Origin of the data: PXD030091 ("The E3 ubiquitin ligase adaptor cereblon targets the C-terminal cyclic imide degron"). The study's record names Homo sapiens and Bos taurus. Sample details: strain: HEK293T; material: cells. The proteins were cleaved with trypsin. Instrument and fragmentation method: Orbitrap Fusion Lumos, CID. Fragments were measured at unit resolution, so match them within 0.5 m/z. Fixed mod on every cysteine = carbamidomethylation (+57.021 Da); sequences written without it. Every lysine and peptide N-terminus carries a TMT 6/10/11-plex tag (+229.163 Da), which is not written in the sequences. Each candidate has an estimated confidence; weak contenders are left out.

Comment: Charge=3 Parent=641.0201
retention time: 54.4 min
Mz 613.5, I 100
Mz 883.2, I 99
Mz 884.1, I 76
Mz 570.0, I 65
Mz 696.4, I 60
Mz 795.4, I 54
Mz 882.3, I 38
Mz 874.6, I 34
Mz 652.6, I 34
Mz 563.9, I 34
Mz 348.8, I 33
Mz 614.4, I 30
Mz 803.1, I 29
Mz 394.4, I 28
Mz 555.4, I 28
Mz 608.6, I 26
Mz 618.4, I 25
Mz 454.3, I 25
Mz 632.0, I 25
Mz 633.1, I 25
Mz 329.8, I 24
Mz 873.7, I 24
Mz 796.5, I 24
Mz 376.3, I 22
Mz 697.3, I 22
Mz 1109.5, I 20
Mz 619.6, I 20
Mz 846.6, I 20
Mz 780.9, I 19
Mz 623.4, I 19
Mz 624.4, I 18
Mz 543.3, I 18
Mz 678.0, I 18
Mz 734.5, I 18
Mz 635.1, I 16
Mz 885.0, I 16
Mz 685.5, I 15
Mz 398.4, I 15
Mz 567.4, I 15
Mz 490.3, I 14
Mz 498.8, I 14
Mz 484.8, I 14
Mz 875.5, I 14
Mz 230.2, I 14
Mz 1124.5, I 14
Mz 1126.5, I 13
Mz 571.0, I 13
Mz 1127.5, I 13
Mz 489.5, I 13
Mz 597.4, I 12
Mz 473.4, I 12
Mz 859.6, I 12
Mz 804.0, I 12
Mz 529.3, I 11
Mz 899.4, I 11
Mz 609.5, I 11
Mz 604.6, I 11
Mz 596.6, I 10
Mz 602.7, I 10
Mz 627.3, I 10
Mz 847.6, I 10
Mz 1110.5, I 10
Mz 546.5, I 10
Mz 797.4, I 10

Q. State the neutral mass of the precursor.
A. Multiplying (m/z − 1.00728) by 3 gives a neutral mass of 1920.038 Da.

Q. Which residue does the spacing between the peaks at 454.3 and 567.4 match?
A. The two peaks differ by 113.1; this matches leucine or isoleucine (L/I), residue mass 113.1.

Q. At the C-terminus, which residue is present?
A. Arginine, symbol R.

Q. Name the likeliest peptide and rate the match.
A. SHLEVPLEENVNRR (confidence 0.99)

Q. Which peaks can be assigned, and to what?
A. y5++ (329.8) | b4++ (348.8) | y6++ (394.4) | b5++ (398.4) | b2 (454.3) | y9++ (563.9) | b3 (567.4) | y10++ (613.5) | prec-H2O+++ (635.1) | y11++ (678.0) | b4 (696.4) | b4 M+1 (697.3) | y12++ (734.5) | b5 (795.4) | b5 M+1 (796.5) | y13++ (803.1) | y9 (1126.5)

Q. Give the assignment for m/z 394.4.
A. The identity of the m/z 394.4 peak is y6++: the last 6 residues (ENVNRR), charge 2+.

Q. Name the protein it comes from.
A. Coiled-coil domain-containing protein 124 (CCDC124, Q96CT7, Homo sapiens), residues 122 to 135; it is shared, with other genes numbering 1.

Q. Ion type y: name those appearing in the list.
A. y5, y6, y9, y10, y11, y12 and y13.

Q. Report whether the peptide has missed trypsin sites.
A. 1 missed: after R13.